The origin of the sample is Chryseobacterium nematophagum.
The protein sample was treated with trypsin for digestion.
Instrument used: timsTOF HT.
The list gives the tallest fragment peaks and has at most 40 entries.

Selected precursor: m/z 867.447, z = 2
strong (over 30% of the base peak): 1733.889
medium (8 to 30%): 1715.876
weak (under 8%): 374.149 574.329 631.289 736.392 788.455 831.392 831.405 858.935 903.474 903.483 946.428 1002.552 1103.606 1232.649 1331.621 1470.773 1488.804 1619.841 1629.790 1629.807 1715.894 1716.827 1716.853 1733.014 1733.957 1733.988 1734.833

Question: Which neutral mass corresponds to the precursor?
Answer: The calculation (m/z − 1.00728) × 2 returns 1732.879 Da.

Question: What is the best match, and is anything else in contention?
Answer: NMQKETVDTLGNQKK [almost certain, 99%]

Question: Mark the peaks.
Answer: y5 574.329; y7 788.455; y8 903.483; y9 1002.552; y10 1103.606; y11 1232.649; y13 1488.804; y14 1619.841; b3 374.149; b5 631.289; b7 831.405; b8 946.428; b12 1331.621; y13-H2O 1470.773; y13-NH3²⁺ 736.392; parent-NH3²⁺ 858.935; parent 1733.889

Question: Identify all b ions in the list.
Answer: b3, b5, b7, b8 and b12.

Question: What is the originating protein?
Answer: MBL fold metallo-hydrolase (D1632_01375, A0A3M7LD35), residues 191 to 205.

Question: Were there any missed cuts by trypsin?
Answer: The enzyme failed to cut after K4 and K14, giving a count of 2.

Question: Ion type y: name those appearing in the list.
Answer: y5, y7, y8, y9, y10, y11, y13 and y14.